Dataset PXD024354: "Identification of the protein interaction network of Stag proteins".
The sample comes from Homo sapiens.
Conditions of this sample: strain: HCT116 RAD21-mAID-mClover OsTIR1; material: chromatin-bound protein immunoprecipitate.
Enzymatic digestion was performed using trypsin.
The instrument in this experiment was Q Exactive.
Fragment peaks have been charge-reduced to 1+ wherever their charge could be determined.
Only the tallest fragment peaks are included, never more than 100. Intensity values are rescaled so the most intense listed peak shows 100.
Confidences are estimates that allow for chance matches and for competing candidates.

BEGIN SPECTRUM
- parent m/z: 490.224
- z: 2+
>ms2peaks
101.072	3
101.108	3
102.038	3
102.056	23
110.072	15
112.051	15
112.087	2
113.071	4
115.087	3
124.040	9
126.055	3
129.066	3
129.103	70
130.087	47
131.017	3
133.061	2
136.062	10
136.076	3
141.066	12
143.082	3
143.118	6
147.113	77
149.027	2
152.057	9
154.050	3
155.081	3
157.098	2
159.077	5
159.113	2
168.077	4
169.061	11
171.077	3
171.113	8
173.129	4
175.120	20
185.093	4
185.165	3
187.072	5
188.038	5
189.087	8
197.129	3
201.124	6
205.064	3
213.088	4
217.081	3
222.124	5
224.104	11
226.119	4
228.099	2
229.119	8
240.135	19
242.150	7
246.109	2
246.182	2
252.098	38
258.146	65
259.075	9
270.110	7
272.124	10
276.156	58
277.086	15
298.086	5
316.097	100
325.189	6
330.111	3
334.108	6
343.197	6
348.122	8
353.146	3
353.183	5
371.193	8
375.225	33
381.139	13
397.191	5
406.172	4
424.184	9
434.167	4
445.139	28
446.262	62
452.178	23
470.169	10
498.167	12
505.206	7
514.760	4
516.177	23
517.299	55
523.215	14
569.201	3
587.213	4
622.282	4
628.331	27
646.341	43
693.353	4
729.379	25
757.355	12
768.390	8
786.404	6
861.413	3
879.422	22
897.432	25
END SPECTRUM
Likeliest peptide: EGM(+15.99)EAAVEK
Confidence: very high
Mods: oxidation on M3
Molecular formula: C39H66N10O17S
Matched intensity: 66%
Cleavages seen: 7 of 8
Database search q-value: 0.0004
Source protein: 5'-3' exoribonuclease 2 (XRN2, Q9H0D6)
Stretches of unproven order: E1-G2
Ion assignments: [(101.11, "imm(K)"), (102.06, "a1"), (115.09, "int AA-CO"), (129.10, "y1-H2O"), (130.09, "y1-NH3"), (143.08, "int AA"), (143.12, "int AV-CO"), (147.11, "y1"), (159.08, "a2"), (169.06, "b2-H2O"), (171.11, "int AV"), (187.07, "b2"), (201.12, "int VE-CO"), (205.06, "int GM(+15.99)"), (229.12, "int VE"), (242.15, "int AAV"), (258.15, "y2-H2O"), (259.08, "int M(+15.99)E-H2O"), (270.11, "b3-CH4SO"), (272.12, "int EAA"), (276.16, "y2"), (277.09, "int M(+15.99)E"), (316.10, "b3-H2O"), (330.11, "int M(+15.99)EA-H2O"), (334.11, "b3"), (348.12, "int M(+15.99)EA"), (371.19, "int EAAV"), (375.23, "y3"), (397.19, "y7²⁺"), (445.14, "b4-H2O"), (446.26, "y4"), (516.18, "b5-H2O"), (517.30, "y5"), (587.21, "b6-H2O"), (628.33, "y6-H2O"), (646.34, "y6"), (729.38, "y7-CH4SO"), (786.40, "y8-CH4SO")]